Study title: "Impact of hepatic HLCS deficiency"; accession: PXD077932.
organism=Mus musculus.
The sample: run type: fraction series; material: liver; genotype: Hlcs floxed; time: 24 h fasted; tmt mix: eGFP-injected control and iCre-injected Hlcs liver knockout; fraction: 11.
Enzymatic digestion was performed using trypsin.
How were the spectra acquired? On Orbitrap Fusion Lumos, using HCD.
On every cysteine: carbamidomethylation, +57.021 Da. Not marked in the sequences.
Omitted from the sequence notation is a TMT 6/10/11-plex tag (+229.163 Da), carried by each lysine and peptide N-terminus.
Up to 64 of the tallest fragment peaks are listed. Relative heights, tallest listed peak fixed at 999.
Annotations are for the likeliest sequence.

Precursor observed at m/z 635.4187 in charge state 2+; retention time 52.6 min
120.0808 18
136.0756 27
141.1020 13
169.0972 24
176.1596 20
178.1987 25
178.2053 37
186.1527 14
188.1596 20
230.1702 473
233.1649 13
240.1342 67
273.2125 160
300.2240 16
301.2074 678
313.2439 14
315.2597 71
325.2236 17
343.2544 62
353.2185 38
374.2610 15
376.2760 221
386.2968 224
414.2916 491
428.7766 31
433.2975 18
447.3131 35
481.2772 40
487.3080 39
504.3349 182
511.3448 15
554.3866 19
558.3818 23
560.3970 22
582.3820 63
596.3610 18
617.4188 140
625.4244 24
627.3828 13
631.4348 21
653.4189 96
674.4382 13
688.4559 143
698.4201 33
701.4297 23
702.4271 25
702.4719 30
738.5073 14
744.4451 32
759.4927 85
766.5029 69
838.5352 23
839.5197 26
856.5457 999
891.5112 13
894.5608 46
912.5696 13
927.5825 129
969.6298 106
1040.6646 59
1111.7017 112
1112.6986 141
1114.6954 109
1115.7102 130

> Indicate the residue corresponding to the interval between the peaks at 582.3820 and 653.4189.
The gap equals 71.0369 and corresponds to alanine (A), which has a residue mass of 71.0371.

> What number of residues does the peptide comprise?
Length: 8 residues.

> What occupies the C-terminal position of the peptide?
K, lysine.

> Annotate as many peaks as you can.
- internal-PA-CO, 141.1020
- internal-PA, 169.0972
- whole tag, 230.1702
- internal-PAA, 240.1342
- a1, 273.2125
- b1, 301.2074
- internal-IPAA, 353.2185
- y1, 376.2760
- a2, 386.2968
- b2, 414.2916
- y6++, 428.7766
- internal-PAALQ, 481.2772
- y2-NH3, 487.3080
- y2, 504.3349
- b3, 511.3448
- a4, 554.3866
- b4, 582.3820
- y3, 617.4188
- a5, 625.4244
- b5, 653.4189
- y4, 688.4559
- a6, 738.5073
- y5, 759.4927
- b6, 766.5029
- y6-NH3, 839.5197
- y6, 856.5457
- b7, 894.5608
- y7, 969.6298

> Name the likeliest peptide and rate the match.
* AIPAALQK | confident, 99%